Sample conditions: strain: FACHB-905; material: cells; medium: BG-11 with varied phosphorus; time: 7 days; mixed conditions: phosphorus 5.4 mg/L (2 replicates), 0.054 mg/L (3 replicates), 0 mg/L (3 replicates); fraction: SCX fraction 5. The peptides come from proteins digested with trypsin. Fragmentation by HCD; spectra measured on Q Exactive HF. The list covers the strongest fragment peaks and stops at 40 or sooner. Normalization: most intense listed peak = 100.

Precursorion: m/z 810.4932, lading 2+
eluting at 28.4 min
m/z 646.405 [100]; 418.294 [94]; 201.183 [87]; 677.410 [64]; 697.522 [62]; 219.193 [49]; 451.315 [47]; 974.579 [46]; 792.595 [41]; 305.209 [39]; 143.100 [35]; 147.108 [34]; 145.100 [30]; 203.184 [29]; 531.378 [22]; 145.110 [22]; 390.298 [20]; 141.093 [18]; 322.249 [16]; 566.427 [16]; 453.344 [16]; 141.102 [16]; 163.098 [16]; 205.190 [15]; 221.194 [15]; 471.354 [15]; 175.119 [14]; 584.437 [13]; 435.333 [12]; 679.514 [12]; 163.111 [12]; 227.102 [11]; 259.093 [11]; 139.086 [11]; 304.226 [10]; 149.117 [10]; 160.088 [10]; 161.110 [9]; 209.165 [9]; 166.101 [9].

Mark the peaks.
y1 451.315
y3 677.410
y6 974.579
b1 418.294
b2 531.378
b3 646.405
a1 390.298
intact tag 305.209

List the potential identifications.
#1 [iTRAQ8plex]-ILDPSLPEK[iTRAQ8plex] | 0.95

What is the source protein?
glutamate synthase (ferredoxin) (glsF, B0JJU1), residues 1451 to 1459.

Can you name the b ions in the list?
b1, b2 and b3.

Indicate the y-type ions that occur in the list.
y1, y3 and y6.